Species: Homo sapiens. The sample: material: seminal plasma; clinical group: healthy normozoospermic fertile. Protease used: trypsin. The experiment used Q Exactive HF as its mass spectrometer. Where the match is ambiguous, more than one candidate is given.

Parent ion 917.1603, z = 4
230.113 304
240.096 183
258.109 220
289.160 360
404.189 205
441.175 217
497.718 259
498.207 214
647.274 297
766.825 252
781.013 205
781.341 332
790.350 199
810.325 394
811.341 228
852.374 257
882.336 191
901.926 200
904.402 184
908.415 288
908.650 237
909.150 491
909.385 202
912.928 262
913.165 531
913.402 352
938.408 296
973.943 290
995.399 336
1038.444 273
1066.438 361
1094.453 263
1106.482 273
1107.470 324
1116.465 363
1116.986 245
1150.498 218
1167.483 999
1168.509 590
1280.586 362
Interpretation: QESSESHNIVITEHEVAQDDHLTQQYNEDRN [90%]
Modified residues: none | Elemental formula: C150H229N47O61 | Mass error: -3.8 ppm | Intensity explained: 57% | Bonds covered: 13 of 30 | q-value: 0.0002 | From protein: Semenogelin-2 (SEMG2, Q02383) | Species: Homo sapiens | Specificity: one end was not made by the enzyme | Order not shown by the fragments: Q1-E2, S3-V10, I11-T12, H14-D19, D20-H21, N27-E28, R30-N31
Ion assignments: 289.16 y2, 404.19 y3, 647.27 y5, 810.33 y6, 938.41 y7, 1066.44 y8, 1167.48 y9, 1280.59 y10, 766.83 y12++, 1106.48 y18++, 781.01 y19+++, 852.37 y21+++, 258.11 b2, 1150.50 y9-NH3, 240.10 b2-H2O, 882.34 b8-NH3, 441.18 b8-H2O++, 995.40 b9-NH3, 497.72 b9-H2O++, 498.21 b9-NH3++, 901.93 b16-NH3++, 230.11 a2, 781.34 y19+++ iso1